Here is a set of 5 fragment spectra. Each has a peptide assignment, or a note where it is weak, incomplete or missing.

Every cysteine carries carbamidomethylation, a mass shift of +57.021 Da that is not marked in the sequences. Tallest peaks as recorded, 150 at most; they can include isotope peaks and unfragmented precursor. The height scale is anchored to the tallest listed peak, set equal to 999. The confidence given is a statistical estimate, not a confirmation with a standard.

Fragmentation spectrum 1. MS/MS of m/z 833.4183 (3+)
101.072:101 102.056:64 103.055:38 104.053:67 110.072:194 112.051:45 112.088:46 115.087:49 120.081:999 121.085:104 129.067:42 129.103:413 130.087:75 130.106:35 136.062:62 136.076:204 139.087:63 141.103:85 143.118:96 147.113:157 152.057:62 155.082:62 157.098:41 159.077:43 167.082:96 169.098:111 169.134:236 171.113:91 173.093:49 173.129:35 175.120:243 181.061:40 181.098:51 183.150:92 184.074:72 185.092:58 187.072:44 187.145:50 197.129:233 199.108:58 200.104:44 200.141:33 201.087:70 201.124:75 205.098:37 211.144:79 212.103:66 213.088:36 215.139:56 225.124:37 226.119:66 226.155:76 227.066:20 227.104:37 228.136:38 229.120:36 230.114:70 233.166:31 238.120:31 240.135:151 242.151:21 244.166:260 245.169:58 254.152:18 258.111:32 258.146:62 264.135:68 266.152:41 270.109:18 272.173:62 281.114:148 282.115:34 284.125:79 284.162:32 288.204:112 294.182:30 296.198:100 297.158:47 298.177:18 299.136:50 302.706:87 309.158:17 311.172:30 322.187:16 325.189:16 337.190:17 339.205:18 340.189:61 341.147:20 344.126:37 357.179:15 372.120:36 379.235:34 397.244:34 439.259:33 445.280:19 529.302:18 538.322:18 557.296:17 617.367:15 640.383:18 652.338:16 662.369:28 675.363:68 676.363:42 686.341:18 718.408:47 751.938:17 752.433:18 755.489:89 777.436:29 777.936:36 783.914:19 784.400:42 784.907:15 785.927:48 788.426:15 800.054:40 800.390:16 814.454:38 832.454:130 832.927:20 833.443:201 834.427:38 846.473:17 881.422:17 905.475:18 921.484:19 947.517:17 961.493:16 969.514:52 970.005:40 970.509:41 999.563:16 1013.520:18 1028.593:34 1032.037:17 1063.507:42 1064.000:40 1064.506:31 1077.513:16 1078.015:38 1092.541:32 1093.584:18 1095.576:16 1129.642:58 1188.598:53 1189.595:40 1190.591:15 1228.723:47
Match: AVSPPLEKDEKEFT[+79.9663]QTATGLQK selected as M+1
Match confidence: 30%
Could also be: AVS[+79.9663]PPLEKDEKEFTQTATGLQK selected as M+1, probability 15%; other, probability 55%
Same sequence; the site is what is uncertain.
Measured neutral mass: 2497.233 Da (M+1 peak)
Identified fragments, assuming the first: 101.072 Imm-Q, 102.056 Imm-E, 120.081 Imm-F, 121.085 Imm-F M+1, 129.103 y1-H2O, 130.087 y1-NH3, 130.106 y1-H2O M+1, 143.118 a2, 147.113 y1, 171.113 b2, 212.103 internal-ATG-H2O, 230.114 internal-ATG, 240.135 b3-H2O, 258.146 b3, 266.152 internal-VSP-H2O, 284.162 internal-VSP, 337.190 b4-H2O, 340.189 internal-PLE, 445.280 y4, 529.302 y5-NH3, 617.367 y6, 718.408 y7, 846.473 y8, 881.422 b15-H2O²⁺, 1063.507 y18-NH3²⁺, 1064.000 y18-NH3²⁺ M+1, 1064.506 y18-NH3²⁺ M+2

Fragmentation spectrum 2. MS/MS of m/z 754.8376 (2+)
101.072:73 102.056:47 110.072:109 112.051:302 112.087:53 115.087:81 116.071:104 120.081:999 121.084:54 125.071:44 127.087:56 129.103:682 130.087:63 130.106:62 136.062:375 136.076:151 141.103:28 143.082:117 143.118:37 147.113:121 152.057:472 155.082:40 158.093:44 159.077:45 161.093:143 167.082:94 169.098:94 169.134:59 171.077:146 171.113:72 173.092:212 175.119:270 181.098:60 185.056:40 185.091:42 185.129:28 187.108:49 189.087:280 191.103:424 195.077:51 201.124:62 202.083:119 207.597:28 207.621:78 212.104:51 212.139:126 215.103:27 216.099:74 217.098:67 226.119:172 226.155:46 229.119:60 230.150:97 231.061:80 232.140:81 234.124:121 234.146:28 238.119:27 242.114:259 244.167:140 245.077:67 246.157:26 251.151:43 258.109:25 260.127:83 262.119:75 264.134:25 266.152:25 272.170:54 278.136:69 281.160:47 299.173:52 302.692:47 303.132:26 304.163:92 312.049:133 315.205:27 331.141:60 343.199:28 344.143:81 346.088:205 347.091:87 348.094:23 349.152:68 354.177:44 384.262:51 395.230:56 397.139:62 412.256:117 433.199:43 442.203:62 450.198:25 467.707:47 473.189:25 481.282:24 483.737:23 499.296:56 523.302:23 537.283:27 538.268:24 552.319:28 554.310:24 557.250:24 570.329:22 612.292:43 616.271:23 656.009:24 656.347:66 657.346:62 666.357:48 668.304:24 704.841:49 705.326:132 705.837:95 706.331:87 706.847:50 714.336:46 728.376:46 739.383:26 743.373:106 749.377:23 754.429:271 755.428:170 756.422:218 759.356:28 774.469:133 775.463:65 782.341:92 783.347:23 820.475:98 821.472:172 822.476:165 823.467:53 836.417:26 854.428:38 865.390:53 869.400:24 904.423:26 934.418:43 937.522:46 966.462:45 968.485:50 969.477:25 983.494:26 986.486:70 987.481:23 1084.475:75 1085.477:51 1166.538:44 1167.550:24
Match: KTSIS[+79.9663]ANTSNFSTA
Match confidence: 45%
Could also be: KTS[+79.9663]ISANTSNFSTA, probability 45%
Same sequence; the site is what is uncertain.
Source protein: GYF domain-containing protein (NCU09657, Q7S266); Measured neutral mass: 1507.661 Da
Identified fragments, assuming the first: 120.081 Imm-F, 121.084 Imm-F M+1, 173.092 y2-H2O, 191.103 y2, 212.139 b2-H2O, 230.150 b2, 260.127 y3-H2O, 278.136 y3, 299.173 b3-H2O, 303.132 internal-NTS, 331.141 internal-SNF-H2O, 349.152 internal-SNF, 412.256 b4-H2O, 433.199 b8-H2O²⁺, 442.203 b8²⁺, 450.198 internal-TSNF, 499.296 b5-H3PO4, 570.329 b6-H3PO4, 616.271 b11²⁺, 668.304 b6, 705.837 parent-H3PO4²⁺, 782.341 b7, 783.347 b7 M+1, 865.390 b8-H2O, 986.486 b10-H3PO4, 987.481 b10-H3PO4 M+1, 1084.475 b10, 1085.477 b10 M+1

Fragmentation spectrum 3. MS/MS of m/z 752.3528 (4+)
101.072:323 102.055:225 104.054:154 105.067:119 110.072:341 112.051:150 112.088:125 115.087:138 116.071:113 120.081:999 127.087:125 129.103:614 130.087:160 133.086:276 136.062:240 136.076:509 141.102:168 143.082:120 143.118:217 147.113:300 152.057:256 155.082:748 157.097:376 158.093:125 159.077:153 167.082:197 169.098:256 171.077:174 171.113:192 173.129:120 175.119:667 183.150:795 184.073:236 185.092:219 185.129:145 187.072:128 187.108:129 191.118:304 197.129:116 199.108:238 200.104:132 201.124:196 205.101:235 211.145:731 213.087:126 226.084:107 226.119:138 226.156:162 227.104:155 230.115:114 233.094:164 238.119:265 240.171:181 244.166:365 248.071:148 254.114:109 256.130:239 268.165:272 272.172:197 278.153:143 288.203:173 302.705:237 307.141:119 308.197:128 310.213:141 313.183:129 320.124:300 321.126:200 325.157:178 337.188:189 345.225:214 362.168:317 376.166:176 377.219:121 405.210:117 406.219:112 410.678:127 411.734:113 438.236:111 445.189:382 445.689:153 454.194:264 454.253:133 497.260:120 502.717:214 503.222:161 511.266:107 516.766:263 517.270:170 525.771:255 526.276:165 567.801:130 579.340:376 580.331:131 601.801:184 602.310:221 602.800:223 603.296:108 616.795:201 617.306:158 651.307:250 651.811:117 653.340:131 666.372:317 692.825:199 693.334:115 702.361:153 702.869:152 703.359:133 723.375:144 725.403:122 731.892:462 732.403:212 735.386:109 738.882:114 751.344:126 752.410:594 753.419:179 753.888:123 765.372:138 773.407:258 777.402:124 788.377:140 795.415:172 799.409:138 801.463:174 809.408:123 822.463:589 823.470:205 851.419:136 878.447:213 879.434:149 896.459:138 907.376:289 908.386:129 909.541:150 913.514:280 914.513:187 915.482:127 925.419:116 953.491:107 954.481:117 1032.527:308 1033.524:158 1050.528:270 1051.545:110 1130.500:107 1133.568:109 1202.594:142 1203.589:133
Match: RRDS[+79.9663]GVS[+79.9663]SPPISTPGISTPGTESPHGLR selected as M+1
Match confidence: 60%
Could also be: RRDS[+79.9663]GVSS[+79.9663]PPISTPGISTPGTESPHGLR selected as M+1, probability 20%; other, probability 20%
Same sequence; the site is what is uncertain.
Measured neutral mass: 3005.382 Da (M+1 peak)
Identified fragments, assuming the first: 102.055 Imm-E, 110.072 Imm-H, 112.088 Imm-R-NH3, 158.093 y1-NH3, 175.119 y1, 238.119 internal-TPG-H2O, 256.130 internal-TPG, 268.165 internal-PGI, 288.203 y2, 308.197 internal-PPI, 345.225 y3, 376.166 b6²⁺, 410.678 b7-H3PO4²⁺, 454.194 b8-H3PO4²⁺, 497.260 b4-H3PO4, 502.717 b9-H3PO4²⁺, 503.222 b9-H3PO4²⁺ M+1, 516.766 y10-H2O²⁺, 517.270 y10-H2O²⁺ M+1, 525.771 y10²⁺, 526.276 y10²⁺ M+1, 579.340 y5, 651.307 b12-H3PO4²⁺, 651.811 b12-H3PO4²⁺ M+1, 666.372 y6, 777.402 y7-H2O, 795.415 y7, 878.447 y8-H2O, 879.434 y8-NH3, 896.459 y8, 907.376 b8-H3PO4, 908.386 b8-H3PO4 M+1, 1032.527 y10-H2O, 1033.524 y10-H2O M+1, 1050.528 y10, 1133.568 y11-H2O

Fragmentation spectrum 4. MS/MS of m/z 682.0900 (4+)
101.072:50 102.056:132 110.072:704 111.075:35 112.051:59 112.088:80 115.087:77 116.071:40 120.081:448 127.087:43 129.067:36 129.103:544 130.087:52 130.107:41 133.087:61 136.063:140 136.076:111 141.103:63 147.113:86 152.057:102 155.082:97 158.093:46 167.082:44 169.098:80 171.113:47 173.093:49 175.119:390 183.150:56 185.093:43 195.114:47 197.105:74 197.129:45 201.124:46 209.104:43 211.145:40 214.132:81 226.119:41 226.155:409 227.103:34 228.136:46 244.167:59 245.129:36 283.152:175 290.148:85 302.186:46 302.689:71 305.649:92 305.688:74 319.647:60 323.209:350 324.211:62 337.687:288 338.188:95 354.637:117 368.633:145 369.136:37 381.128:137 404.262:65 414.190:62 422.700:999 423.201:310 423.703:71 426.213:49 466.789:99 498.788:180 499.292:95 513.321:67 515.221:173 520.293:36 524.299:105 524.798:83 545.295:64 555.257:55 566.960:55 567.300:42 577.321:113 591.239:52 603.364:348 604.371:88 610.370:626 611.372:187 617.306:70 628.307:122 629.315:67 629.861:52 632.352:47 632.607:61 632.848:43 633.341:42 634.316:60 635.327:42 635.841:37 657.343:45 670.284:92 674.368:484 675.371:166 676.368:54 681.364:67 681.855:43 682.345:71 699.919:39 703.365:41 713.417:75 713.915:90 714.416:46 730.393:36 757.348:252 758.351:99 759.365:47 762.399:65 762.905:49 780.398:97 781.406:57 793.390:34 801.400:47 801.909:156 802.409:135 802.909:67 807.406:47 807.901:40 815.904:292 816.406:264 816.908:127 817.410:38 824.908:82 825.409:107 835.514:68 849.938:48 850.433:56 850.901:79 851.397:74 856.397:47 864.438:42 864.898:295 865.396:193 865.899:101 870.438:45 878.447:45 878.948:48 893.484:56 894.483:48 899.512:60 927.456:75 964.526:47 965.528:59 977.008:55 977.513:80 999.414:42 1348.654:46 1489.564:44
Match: GRS[+79.9663]PSETGFISRFPEPPKPGVM[+15.9949]VR selected as M+1
Match confidence: 90%
Could also be: -
Mods: phosphorylation on S3 and oxidation on M22; Chemical formula: C117H187N34O37PS; Matched intensity: 38%; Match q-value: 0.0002; Source protein: Uncharacterized protein (NCU04661, Q7S3B3); Measured neutral mass: 2724.331 Da (M+1 peak)
Identified fragments: 102.056 Imm-E, 112.088 Imm-R-NH3, 120.081 Imm-F, 158.093 y1-NH3, 175.119 y1, 197.105 b2-NH3, 214.132 b2, 283.152 b3-H3PO4, 305.688 y6-CH4SO²⁺, 323.209 internal-PPK, 324.211 internal-PPK M+1, 337.687 y6²⁺, 338.188 y6²⁺ M+1, 381.128 b3, 466.789 y9-CH4SO²⁺, 498.788 y9²⁺, 499.292 y9²⁺ M+1, 520.293 y4, 577.321 y5, 610.370 y6-CH4SO, 611.372 y6-CH4SO M+1, 657.343 parent-H3PO4⁴⁺, 674.368 y6, 675.371 y6 M+1, 676.368 y6 M+2, 815.904 b15-H3PO4²⁺, 816.406 b15-H3PO4²⁺ M+1, 816.908 b15-H3PO4²⁺ M+2, 817.410 b15-H3PO4²⁺ M+3, 835.514 y8-CH4SO, 856.397 b15-NH3²⁺, 864.438 b16-H3PO4²⁺, 864.898 b15²⁺, 865.396 b15²⁺ M+1, 865.899 b15²⁺ M+2, 899.512 y8, 965.528 y17²⁺, 977.008 b18-H3PO4²⁺, 977.513 b18-H3PO4²⁺ M+1, 999.414 b9

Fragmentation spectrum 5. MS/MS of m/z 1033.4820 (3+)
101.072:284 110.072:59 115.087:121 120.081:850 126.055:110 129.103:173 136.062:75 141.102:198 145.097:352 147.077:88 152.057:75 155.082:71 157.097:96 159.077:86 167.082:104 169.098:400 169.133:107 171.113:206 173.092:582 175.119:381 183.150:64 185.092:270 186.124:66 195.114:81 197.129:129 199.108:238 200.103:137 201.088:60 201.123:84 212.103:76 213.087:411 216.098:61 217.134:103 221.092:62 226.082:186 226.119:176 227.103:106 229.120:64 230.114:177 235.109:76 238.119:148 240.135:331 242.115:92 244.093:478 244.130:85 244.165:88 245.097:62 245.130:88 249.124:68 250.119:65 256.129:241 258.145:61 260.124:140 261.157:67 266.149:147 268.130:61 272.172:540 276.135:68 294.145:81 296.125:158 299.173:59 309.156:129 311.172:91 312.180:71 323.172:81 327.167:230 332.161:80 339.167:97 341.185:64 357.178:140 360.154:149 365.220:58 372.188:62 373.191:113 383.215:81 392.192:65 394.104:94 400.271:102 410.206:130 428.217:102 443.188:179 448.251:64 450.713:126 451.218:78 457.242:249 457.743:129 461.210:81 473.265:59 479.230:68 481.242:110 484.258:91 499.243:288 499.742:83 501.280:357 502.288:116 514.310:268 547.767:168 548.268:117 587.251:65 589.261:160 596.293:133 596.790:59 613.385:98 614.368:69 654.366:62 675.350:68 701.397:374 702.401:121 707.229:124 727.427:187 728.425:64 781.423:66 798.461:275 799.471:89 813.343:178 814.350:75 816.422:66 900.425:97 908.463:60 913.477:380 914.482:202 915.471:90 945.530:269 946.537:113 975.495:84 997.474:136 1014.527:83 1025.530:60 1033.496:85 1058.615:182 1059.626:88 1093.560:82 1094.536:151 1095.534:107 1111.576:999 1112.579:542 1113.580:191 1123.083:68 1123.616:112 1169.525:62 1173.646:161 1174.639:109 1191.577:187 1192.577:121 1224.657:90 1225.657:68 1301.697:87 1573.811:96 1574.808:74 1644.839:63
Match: EALS[+79.9663]AFSSPHVSIQPFQPPPPPNSASGDR selected as M+1
Match confidence: 30%
Could also be: EALS[+79.9663]AFSSPHVSIQ[+0.9840]PFQPPPPPNSASGDR, probability 10%; EALS[+79.9663]AFSSPHVSIQPFQ[+0.9840]PPPPPNSASGDR, probability 10%; other, probability 50%
A deamidated peptide is hard to tell from a heavier isotope of the unmodified one.
Measured neutral mass: 3097.424 Da (M+1 peak)
Identified fragments, assuming the first: 101.072 Imm-Q, 110.072 Imm-H, 120.081 Imm-F, 173.092 a2, 175.119 y1, 201.088 b2, 450.713 y9²⁺, 451.218 y9²⁺ M+1, 499.243 y10²⁺, 499.742 y10²⁺ M+1, 547.767 y11²⁺, 548.268 y11²⁺ M+1, 596.293 y12²⁺, 596.790 y12²⁺ M+1, 900.425 y9, 997.474 y10, 1094.536 y11, 1095.534 y11 M+1, 1191.577 y12, 1192.577 y12 M+1

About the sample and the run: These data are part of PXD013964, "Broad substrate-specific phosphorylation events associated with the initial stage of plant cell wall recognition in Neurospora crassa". The biological material was derived from Neurospora crassa. enzyme=trypsin. The data come from Q Exactive.